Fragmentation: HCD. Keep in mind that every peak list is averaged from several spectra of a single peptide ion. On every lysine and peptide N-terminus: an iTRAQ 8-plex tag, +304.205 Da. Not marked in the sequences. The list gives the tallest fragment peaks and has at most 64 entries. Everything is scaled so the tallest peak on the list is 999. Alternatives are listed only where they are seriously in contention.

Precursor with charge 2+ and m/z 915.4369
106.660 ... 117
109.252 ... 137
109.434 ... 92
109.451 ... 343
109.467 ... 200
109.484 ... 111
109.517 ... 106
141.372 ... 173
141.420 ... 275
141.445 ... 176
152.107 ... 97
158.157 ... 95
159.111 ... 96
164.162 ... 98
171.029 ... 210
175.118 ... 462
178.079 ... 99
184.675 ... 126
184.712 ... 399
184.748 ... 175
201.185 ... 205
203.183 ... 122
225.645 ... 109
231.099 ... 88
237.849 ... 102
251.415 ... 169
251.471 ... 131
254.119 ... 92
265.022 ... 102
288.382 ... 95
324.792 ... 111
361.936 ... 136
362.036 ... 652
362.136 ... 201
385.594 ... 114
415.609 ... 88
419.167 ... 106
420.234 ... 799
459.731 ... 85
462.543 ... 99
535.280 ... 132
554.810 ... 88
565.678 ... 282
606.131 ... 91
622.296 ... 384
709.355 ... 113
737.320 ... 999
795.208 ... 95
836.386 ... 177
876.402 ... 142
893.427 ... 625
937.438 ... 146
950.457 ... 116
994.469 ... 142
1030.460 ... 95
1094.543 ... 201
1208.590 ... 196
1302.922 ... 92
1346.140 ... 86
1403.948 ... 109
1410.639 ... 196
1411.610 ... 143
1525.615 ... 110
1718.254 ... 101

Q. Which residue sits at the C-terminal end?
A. Residue: arginine (R).

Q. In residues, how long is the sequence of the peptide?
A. Residue count: 15.

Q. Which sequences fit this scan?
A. DSDDVTPSSSSSSVR
Conf.: secure
Not ruled out: n/a

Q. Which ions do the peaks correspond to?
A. 175.118 [y1], 420.234 [b1], 535.280 [y5], 622.296 [b3], 709.355 [y7], 737.320 [b4], 836.386 [b5], 876.402 [y9-NH3], 893.427 [y9], 937.438 [b6], 994.469 [y10], 1410.639 [y14]

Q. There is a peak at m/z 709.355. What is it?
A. Assignment for m/z 709.355: y7, i.e. the last 7 residues (SSSSSVR), charge 1+.

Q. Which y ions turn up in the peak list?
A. y1, y5, y7, y9, y10 and y14.